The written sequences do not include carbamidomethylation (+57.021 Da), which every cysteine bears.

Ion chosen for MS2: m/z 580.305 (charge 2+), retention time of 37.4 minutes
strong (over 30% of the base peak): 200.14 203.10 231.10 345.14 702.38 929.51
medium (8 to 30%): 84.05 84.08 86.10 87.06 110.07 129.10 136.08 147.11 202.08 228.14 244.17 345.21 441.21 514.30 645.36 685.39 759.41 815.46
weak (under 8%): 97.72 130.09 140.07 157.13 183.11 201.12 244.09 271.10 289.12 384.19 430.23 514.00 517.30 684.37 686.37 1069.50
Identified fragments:
702.38 y8
231.10 b2
203.10 a2
345.14 b3
929.51 y10
200.14 internal NI-CO
86.10 Imm-L/I
129.10 y1-H2O
244.17 y2
84.08 Imm-K-NH3
84.05 Imm-E-H2O
228.14 internal NI
87.06 Imm-N
147.11 y1
645.36 y7
815.46 y9
345.21 y3
130.09 y1-NH3
684.37 y8-H2O
517.30 y5
244.09 internal EN
First choice: TENIGGATATPK, confident
Calculated mass: 1158.5881 Da; Bonds covered: 8 of 11; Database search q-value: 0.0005; Protein match: Uncharacterized protein (NEMVEDRAFT_v1g245736, A7SJR7); Residues: 50-61; Observed mass: 1158.595 Da

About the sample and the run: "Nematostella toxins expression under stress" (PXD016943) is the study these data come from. Species of origin: Nematostella vectensis. Experimental condition: material: whole polyps (3 females pooled); strain: North Carolina population; treatment: control (20 °C, normal conditions). Peptides were generated by digestion with trypsin. Fragmentation by HCD; spectra measured on Q Exactive.